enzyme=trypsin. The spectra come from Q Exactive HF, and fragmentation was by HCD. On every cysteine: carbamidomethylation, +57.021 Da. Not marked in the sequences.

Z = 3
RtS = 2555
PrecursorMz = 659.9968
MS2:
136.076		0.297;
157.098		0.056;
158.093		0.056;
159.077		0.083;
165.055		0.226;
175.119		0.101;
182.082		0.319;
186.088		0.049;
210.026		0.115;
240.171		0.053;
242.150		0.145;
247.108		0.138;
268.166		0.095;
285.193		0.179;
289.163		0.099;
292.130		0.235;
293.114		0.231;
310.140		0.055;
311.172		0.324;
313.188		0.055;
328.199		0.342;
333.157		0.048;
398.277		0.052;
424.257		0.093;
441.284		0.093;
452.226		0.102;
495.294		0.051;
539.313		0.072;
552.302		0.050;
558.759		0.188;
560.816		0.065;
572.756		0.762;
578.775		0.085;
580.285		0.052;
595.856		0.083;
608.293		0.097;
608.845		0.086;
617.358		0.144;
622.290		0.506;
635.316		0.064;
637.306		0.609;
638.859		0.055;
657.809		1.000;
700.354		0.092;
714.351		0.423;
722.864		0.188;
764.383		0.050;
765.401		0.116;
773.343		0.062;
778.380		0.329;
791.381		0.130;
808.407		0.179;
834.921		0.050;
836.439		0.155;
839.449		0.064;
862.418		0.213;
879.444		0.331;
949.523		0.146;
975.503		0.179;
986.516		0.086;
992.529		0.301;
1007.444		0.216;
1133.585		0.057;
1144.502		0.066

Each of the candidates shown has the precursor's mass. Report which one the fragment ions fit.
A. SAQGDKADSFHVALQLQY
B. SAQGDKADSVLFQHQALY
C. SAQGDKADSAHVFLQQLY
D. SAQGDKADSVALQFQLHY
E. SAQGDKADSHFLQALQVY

A = SAQGDKADSFHVALQLQY. Counting the matched b and y ions gives 12 for A, 3 for B, 6 for C, 3 for D and 5 for E.

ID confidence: 0.99
Ion assignments: y(1) = 182.082 | y(2) = 310.140 | b(2) = 159.077 | b(8) = 773.343 | b(10) = 1007.444 | b(11) = 1144.502 | b(11)^2+ = 572.756 | b(12)^2+ = 622.290 | b(13)^2+ = 657.809 | b(14)^2+ = 714.351 | b(15)^2+ = 778.380 | b(16)^2+ = 834.921 | y(2)-H2O = 292.130 | y(2)-NH3 = 293.114 | int ALQ = 313.188 | imm. Y = 136.076